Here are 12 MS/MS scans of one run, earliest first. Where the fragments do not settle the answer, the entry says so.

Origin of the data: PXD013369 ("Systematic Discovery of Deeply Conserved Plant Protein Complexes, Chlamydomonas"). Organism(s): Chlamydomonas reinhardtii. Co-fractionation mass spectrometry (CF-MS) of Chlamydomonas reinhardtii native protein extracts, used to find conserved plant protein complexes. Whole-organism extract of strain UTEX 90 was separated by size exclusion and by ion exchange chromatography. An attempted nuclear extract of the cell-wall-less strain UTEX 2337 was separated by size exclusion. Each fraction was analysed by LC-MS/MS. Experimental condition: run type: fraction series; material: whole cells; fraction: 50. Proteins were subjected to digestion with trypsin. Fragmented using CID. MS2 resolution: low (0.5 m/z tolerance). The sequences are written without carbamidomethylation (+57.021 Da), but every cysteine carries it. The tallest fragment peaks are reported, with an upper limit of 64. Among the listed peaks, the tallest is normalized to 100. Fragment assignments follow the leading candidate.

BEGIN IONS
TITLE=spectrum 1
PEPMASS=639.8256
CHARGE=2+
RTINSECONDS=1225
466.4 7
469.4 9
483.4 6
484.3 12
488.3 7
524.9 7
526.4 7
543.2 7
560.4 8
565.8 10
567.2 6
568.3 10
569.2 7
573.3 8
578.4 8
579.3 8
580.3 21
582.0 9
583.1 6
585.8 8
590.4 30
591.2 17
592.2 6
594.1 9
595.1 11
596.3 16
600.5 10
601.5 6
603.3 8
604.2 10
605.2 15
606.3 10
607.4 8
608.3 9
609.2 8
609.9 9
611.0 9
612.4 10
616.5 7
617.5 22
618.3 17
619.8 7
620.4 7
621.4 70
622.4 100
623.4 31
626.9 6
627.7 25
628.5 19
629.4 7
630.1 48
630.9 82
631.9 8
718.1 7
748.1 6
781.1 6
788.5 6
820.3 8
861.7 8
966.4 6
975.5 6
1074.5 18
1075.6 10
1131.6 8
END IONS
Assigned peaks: 788.5 = y8; 975.5 = b9; 1074.5 = b10; 1131.6 = b11; 622.4 = a5; 630.1 = precursor-H2O^2; 1075.6 = b10 13C
Putative peptide: RYGLCGPNGVGK at M+1 (prob. 45%)
Neutral mass: 1277.637 Da (M+1 peak)

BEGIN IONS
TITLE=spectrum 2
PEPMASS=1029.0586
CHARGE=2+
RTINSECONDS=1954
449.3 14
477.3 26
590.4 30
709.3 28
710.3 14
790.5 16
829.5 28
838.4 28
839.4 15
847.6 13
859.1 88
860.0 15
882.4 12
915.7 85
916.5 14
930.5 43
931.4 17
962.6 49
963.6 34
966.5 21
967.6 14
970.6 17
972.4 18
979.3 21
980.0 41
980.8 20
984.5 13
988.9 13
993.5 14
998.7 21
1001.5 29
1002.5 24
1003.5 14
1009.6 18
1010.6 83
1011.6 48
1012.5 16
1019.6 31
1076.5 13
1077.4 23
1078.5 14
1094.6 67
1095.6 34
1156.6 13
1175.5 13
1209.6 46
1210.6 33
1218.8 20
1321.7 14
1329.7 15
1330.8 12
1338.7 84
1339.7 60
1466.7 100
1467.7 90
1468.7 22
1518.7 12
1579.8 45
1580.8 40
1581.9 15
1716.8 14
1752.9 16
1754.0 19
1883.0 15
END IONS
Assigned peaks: 709.3 = y5; 838.4 = y6; 966.5 = y7; 1094.6 = y8; 1209.6 = y9; 1338.7 = y10; 1466.7 = y11; 1579.8 = y12; 790.5 = y12^2; 1716.8 = y13; 859.1 = y13^2; 915.7 = y14^2; 477.3 = b4; 590.4 = b5; 847.6 = b7; 962.6 = b8; 1218.8 = b10; 1752.9 = b14; 1076.5 = y8-H2O; 1077.4 = y8-NH3; 1321.7 = y10-NH3; 829.5 = b7-H2O; 1329.7 = b11-H2O; 449.3 = a4; 1019.6 = precursor-H2O^2; 710.3 = y5 13C; 839.4 = y6 13C; 963.6 = b8 13C; 967.6 = y7 13C; 1078.5 = y8-NH3 13C; 1095.6 = y8 13C; 1210.6 = y9 13C; 1339.7 = y10 13C; 1467.7 = y11 13C; 1580.8 = y12 13C; 1754.0 = b14 13C
Putative peptide: IILHLKEDQKEYLEER at M+1 (prob. 99%)
PTMs: none; Explained intensity: 68%; Bonds covered: 11 of 15; Neutral mass: 2056.103 Da (M+1 peak)

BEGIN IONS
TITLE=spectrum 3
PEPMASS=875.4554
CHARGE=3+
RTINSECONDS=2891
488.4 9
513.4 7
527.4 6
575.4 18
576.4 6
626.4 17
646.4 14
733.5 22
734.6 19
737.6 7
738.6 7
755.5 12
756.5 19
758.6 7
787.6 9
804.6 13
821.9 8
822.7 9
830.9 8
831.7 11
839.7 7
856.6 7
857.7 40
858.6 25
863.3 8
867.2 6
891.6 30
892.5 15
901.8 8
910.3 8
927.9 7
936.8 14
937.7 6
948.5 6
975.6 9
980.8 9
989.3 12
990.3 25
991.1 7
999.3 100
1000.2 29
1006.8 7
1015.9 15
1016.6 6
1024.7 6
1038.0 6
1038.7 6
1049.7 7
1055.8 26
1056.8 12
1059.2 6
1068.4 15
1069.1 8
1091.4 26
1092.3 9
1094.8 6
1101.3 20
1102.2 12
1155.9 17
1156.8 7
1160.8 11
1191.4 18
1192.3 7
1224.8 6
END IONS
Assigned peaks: 488.4 = y4; 575.4 = y5; 646.4 = y6; 733.5 = y7; 804.6 = y8; 891.6 = y9; 1049.7 = y11; 999.3 = y21^2; 1055.8 = y22^2; 1091.4 = y23^2; 1155.9 = y24^2; 1191.4 = y25^2; 513.4 = b6; 626.4 = b7; 787.6 = b17^2; 830.9 = b18^2; 989.3 = b22^2; 1024.7 = b23^2; 1068.4 = b24^2; 1224.8 = b27^2; 990.3 = y21-H2O^2; 857.7 = b19-H2O^2; 936.8 = b21-H2O^2; 1015.9 = b23-H2O^2; 576.4 = y5 13C; 892.5 = y9 13C
Putative peptide: AAVAEALPAALSTHAAQSASASASALER at M+2 (prob. 98%)
PTMs: none; Explained intensity: 57%; Bonds covered: 14 of 27; Neutral mass: 2623.344 Da (M+2 peak)

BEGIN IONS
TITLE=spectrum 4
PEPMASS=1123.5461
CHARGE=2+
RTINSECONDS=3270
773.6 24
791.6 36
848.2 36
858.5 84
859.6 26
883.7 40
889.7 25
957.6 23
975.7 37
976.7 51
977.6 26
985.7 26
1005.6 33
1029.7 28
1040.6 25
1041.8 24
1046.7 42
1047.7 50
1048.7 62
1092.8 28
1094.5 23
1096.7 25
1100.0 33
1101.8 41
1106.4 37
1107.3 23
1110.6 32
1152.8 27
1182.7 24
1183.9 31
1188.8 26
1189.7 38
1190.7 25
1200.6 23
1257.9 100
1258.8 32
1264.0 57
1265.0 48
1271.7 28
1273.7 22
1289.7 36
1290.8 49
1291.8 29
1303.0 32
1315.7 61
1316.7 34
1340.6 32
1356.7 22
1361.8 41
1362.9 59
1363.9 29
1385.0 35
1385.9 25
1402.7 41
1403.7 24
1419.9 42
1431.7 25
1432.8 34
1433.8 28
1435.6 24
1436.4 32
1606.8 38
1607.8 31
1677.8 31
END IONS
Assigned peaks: 773.6 = y9; 975.7 = y11; 1046.7 = y12; 1188.8 = y14; 1289.7 = y15; 1431.7 = y17; 858.5 = y21^2; 957.6 = y11-H2O; 1271.7 = y15-H2O; 1029.7 = y12-NH3 or a14
Putative peptide: GGSDAAAAAAAAATAAASDAAAATAAAR at M+1 (prob. 60%)
Neutral mass: 2245.078 Da (M+1 peak)

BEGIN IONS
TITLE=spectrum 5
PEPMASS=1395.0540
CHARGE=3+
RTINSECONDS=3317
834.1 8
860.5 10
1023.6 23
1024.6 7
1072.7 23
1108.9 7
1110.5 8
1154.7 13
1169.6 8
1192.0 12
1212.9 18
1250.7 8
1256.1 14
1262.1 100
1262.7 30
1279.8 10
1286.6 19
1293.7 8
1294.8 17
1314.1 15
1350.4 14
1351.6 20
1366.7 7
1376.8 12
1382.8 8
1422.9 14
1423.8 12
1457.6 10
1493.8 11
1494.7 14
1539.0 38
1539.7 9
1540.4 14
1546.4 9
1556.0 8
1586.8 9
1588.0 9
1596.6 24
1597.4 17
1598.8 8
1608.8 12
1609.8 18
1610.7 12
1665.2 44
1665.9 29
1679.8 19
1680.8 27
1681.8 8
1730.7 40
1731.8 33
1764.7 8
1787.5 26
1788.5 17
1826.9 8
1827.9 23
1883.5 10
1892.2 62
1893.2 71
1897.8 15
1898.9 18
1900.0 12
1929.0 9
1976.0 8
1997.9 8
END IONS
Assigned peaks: 1072.7 = y9; 834.1 = y13^2; 1293.7 = y22^2; 1457.6 = y26^2; 1539.0 = y27^2; 1665.2 = y29^2; 1730.7 = y30^2; 1787.5 = y31^2; 1192.0 = y31^3; 1892.2 = y33^2; 1262.1 = y33^3; 1556.0 = b28^2; 1883.5 = y33-H2O^2; 1250.7 = b11-H2O; 1826.9 = b17-H2O; 1169.6 = y20^2 or y10-H2O; 1596.6 = b15 or y28^2
Putative peptide: ELGVPIIMHDYLTGGFTAN(deam)TSLAIYCRDNGLLLHIHR at M+1 (prob. 40%) or ELGVPIIMHDYLTGGFTANTSLAIYCRDN(deam)GLLLHIHR at M+1 (prob. 35%) or ELGVPIIMHDYLTGGFTANTSLAIYCRDNGLLLHIHR at M+2 (prob. 15%)
Neutral mass: 4182.140 Da (M+1 peak)

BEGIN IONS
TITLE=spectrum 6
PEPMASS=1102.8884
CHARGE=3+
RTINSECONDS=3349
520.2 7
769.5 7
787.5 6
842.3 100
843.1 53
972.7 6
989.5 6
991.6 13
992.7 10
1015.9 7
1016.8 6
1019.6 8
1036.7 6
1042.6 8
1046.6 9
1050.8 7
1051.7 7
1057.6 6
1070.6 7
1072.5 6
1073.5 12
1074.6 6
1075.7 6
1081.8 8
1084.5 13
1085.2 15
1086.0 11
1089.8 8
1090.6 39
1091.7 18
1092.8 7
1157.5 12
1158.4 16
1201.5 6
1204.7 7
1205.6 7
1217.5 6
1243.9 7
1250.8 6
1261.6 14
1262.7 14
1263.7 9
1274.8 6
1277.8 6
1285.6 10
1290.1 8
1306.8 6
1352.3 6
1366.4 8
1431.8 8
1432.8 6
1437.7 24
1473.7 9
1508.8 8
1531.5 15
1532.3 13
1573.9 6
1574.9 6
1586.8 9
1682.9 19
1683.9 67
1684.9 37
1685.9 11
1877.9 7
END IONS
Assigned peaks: 787.5 = y7; 1046.6 = y9; 1204.7 = y11; 1261.6 = y12; 1431.8 = y14; 1015.9 = y20^2; 1157.5 = y23^2; 991.6 = b8; 1090.6 = b9; 1274.8 = b11; 1366.4 = b26^2; 1531.5 = b29^2; 769.5 = y7-H2O; 1070.6 = b21-H2O^2; 1250.8 = b24-H2O^2; 992.7 = b8 13C; 1091.7 = b9 13C; 1262.7 = y12 13C; 1432.8 = y14 13C
Putative peptide: KVCLLDYVVPSPAGTSWGLGGTCVNVGCIPK at M+2 (prob. 90%)
PTMs: only the fixed ones; Explained intensity: 26%; Bonds covered: 10 of 30; Neutral mass: 3305.643 Da (M+2 peak)

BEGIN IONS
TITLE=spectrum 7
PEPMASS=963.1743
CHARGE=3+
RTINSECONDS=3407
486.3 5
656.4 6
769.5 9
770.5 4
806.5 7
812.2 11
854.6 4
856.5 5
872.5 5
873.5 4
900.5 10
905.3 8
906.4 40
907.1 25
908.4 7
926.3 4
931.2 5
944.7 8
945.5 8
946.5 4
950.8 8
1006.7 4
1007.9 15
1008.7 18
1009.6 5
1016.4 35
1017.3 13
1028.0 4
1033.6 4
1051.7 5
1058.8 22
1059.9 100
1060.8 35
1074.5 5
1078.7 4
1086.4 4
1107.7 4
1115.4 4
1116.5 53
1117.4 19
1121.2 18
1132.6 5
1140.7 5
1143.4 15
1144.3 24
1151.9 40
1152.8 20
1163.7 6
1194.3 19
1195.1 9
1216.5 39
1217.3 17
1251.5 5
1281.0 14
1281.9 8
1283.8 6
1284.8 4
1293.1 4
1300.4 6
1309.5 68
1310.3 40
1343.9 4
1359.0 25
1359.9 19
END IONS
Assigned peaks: 1016.4 = y16^2; 1059.9 = y17^2; 1116.5 = y18^2; 1151.9 = y19^2; 1216.5 = y20^2; 1281.0 = y21^2; 1309.5 = y22^2; 1359.0 = y23^2; 906.4 = y23^3; 656.4 = b7; 769.5 = b8; 856.5 = b9; 770.5 = b8 13C
Putative peptide: AVVGEEALSSEDLLYLEFLEKFEKK at M+1 (prob. 90%)
PTMs: none; Explained intensity: 46%; Bonds covered: 8 of 24; Neutral mass: 2886.501 Da (M+1 peak)

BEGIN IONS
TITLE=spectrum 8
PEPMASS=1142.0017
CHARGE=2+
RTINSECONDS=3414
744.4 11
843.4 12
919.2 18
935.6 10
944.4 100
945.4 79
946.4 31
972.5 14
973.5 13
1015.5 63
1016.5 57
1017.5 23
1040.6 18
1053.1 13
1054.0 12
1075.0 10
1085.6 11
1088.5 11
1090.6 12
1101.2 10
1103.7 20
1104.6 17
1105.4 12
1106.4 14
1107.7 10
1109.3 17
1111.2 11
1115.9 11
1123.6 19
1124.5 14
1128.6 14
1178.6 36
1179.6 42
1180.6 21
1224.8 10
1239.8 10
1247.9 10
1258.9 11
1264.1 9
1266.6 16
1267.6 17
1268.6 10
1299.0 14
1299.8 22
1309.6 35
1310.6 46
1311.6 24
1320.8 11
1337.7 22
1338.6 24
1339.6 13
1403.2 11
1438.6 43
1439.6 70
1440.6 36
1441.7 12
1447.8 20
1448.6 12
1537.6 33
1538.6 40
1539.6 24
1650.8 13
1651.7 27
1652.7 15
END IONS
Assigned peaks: 944.4 = y7; 1015.5 = y8; 1178.6 = y9; 1309.6 = y10; 1438.6 = y11; 1537.6 = y12; 1650.8 = y13; 919.2 = y14^2; 744.4 = b6; 843.4 = b7; 972.5 = b8; 1103.7 = b9; 1266.6 = b10; 1337.7 = b11; 1085.6 = b9-H2O; 1104.6 = b9 13C
Putative peptide: SDELWLVEMYAPWCGHCK at M+2 (prob. 90%)
PTMs: only the fixed ones; Explained intensity: 32%; Bonds covered: 8 of 17; Neutral mass: 2281.989 Da (M+2 peak)

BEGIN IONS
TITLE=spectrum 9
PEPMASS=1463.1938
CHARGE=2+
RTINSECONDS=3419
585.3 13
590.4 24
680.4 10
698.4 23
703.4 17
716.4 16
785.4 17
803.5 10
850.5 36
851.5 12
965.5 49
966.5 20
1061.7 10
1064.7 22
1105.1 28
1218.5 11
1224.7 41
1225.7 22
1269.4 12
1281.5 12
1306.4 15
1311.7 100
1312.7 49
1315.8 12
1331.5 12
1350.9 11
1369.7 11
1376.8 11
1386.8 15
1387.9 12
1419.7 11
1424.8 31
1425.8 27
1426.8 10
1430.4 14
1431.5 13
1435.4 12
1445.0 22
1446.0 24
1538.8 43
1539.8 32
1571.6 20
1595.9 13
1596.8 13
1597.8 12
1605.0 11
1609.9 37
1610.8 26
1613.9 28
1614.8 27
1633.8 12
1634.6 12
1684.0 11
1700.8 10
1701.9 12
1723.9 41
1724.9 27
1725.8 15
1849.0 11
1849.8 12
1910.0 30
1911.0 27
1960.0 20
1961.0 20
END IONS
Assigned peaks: 590.4 = y5; 703.4 = y6; 850.5 = y7; 965.5 = y8; 1064.7 = y9; 1224.7 = y10; 1311.7 = y11; 1424.8 = y12; 1538.8 = y13; 1609.9 = y14; 1723.9 = y15; 1910.0 = y16; 1061.7 = y18^2; 1105.1 = y19^2; 1376.8 = y24^2; 716.4 = b7; 803.5 = b8; 1315.8 = b12; 1386.8 = b13; 1613.9 = b15; 1700.8 = b16; 1960.0 = b18; 585.3 = b6-H2O; 698.4 = b7-H2O; 785.4 = b8-H2O; 1369.7 = b13-NH3; 1595.9 = b15-H2O; 851.5 = y7 13C; 966.5 = y8 13C; 1225.7 = y10 13C; 1312.7 = y11 13C; 1387.9 = b13 13C; 1425.8 = y12 13C; 1539.8 = y13 13C; 1610.8 = y14 13C; 1614.8 = b15 13C; 1701.9 = b16 13C; 1724.9 = y15 13C; 1911.0 = y16 13C; 1961.0 = b18 13C
Putative peptide: ATSETLISPDWNANLSCVDFINSDVR at M+1 (prob. 99%)
PTMs: only the fixed ones; Explained intensity: 76%; Bonds covered: 15 of 25; Neutral mass: 2924.373 Da (M+1 peak)

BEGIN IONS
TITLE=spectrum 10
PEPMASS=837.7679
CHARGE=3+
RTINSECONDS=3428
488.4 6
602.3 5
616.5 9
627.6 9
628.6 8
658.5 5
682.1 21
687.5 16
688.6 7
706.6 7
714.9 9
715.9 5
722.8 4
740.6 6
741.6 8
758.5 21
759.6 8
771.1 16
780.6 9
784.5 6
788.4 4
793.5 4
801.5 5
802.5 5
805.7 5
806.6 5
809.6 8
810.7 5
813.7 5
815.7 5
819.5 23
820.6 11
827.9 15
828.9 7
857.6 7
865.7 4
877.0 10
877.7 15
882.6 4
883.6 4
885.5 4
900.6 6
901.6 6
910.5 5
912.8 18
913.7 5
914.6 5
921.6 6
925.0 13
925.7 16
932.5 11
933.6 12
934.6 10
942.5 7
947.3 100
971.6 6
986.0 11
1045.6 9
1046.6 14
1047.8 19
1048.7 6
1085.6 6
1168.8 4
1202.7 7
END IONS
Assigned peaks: 488.4 = y4; 616.5 = y5; 687.5 = y6; 758.5 = y7; 857.6 = y8; 627.6 = b7; 971.6 = b11; 706.6 = b16^2; 877.0 = b19^2; 912.8 = b20^2; 1047.8 = b23^2; 1168.8 = b25^2; 740.6 = y7-H2O; 809.6 = b9-H2O; 688.6 = y6 13C; 759.6 = y7 13C; 810.7 = b9-H2O 13C
Putative peptide: LQADAAGAESGAAQVAELVAAQAELR at M+1 (prob. 90%)
PTMs: none; Explained intensity: 26%; Bonds covered: 10 of 25; Neutral mass: 2510.282 Da (M+1 peak)

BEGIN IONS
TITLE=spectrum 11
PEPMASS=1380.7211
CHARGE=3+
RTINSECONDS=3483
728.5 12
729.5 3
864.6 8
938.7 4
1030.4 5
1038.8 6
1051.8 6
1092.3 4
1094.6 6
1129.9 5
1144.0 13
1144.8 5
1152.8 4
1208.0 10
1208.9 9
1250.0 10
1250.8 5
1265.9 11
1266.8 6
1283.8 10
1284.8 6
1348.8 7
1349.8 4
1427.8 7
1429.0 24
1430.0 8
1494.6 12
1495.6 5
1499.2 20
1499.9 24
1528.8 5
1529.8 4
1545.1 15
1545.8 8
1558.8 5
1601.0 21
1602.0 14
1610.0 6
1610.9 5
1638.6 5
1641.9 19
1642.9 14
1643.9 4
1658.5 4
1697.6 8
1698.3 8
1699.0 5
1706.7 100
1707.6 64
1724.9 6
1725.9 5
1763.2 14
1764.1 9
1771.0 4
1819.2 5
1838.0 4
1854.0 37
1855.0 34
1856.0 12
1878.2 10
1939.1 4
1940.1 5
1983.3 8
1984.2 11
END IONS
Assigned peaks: 864.6 = y7; 1094.6 = y9; 1427.8 = y12; 1528.8 = y13; 1641.9 = y14; 1854.0 = y16; 1208.0 = y21^2; 1265.9 = y22^2; 1429.0 = y25^2; 1494.6 = y26^2; 1545.1 = y27^2; 1706.7 = y30^2; 1763.2 = y31^2; 1878.2 = y33^2; 728.5 = b7; 938.7 = b9; 1051.8 = b10; 1152.8 = b11; 1283.8 = b12; 1610.9 = b15; 1940.1 = b18; 1144.0 = b21^2; 729.5 = b7 13C; 1284.8 = b12 13C; 1529.8 = y13 13C; 1642.9 = y14 13C; 1855.0 = y16 13C
Putative peptide: KGSITQLPILTMPN(deam)DDITHPIPDLTGYITEGQIYIDR (prob. 85%) or KGSITQLPILTMPNDDITHPIPDLTGYITEGQIYIDR at M+1 (prob. 5%)
PTMs: deamidation on N14; Precursor error: +6.7 ppm; Explained intensity: 54%; Bonds covered: 16 of 36; Neutral mass: 4139.141 Da

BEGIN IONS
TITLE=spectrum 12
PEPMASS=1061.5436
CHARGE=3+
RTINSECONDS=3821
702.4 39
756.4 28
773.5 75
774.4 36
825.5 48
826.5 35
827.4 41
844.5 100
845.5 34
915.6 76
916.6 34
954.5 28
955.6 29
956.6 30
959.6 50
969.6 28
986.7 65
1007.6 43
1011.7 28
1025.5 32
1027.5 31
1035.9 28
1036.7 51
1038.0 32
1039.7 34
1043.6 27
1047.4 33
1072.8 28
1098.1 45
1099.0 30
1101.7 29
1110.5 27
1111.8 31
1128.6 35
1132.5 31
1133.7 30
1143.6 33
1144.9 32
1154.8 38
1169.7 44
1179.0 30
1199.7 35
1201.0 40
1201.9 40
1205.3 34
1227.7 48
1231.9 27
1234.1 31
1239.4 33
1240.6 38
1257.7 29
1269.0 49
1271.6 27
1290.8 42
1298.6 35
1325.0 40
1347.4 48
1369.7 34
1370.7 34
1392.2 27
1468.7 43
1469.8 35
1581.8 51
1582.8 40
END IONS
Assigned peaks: 702.4 = y8; 773.5 = y9; 844.5 = y10; 915.6 = y11; 986.7 = y12; 1128.6 = y14; 1257.7 = y15; 956.6 = b11; 1227.7 = b14; 1298.6 = b15; 1369.7 = b16; 1468.7 = b17; 1581.8 = b18; 1098.1 = b25^2; 969.6 = y12-NH3; 1110.5 = y14-H2O; 827.4 = b10 or b19^2; 1027.5 = b12 or b23^2; 774.4 = y9 13C; 845.5 = y10 13C; 916.6 = y11 13C; 1370.7 = b16 13C; 1469.8 = b17 13C; 1582.8 = b18 13C
Putative peptide: AAAEAAAVTAEAEAAAVLAAEAEAAAAAAAEAAAAAK at M+2 (prob. 90%)
PTMs: none; Explained intensity: 43%; Bonds covered: 13 of 36; Neutral mass: 3181.609 Da (M+2 peak)